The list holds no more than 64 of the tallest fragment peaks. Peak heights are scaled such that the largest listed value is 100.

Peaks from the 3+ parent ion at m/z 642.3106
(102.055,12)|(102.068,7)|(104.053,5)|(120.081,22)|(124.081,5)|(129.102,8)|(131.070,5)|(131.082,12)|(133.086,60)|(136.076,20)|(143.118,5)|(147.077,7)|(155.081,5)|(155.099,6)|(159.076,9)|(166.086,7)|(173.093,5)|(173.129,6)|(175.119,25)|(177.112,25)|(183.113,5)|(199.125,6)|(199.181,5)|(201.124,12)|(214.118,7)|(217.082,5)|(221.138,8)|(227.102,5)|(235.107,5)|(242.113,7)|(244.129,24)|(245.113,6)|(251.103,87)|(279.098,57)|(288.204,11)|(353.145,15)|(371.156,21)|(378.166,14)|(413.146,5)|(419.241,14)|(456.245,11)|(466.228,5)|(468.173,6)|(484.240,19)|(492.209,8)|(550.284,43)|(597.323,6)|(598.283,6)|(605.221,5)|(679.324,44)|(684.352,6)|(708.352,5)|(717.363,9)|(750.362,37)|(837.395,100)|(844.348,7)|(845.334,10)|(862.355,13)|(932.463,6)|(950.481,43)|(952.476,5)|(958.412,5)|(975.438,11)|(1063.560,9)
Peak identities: 175.12 [y1], 288.20 [y2], 419.24 [y3], 550.28 [y4], 679.32 [y5], 750.36 [y6], 837.40 [y7], 950.48 [y8], 1063.56 [y9], 717.36 [y13++], 279.10 [b2], 378.17 [b3], 492.21 [b4], 862.36 [b8], 975.44 [b9], 932.46 [y8-H2O], 708.35 [y13-H2O++], 844.35 [b8-H2O], 845.33 [b8-NH3], 958.41 [b9-NH3], 251.10 [a2], 131.08 [int SA-CO], 155.08 [int PG], 159.08 [int SA], 173.13 [int LS-CO], 183.11 [int LS-H2O], 201.12 [int LS], 214.12 [int VN], 217.08 [int SE], 242.11 [int PGS], 371.16 [int PGSE], 484.24 [int PGSEI], 597.32 [int PGSEIL], 102.06 [imm(E)], 104.05 [imm(M)], 136.08 [imm(Y)]
Plausible peptides:
1. DYVNPGSEILSAEMMLR (prob. 99%)
Modifications: none
Formula: C82H133N21O28S2
Calculated mass: 1923.9070 Da
Precursor error: +1.5 ppm
Explained intensity: 71%
Bond coverage: 12 of 16
Measured neutral mass: 1923.910 Da

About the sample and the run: The enzyme used for digestion was trypsin. The instrument was Q Exactive HF, and the fragmentation method was HCD.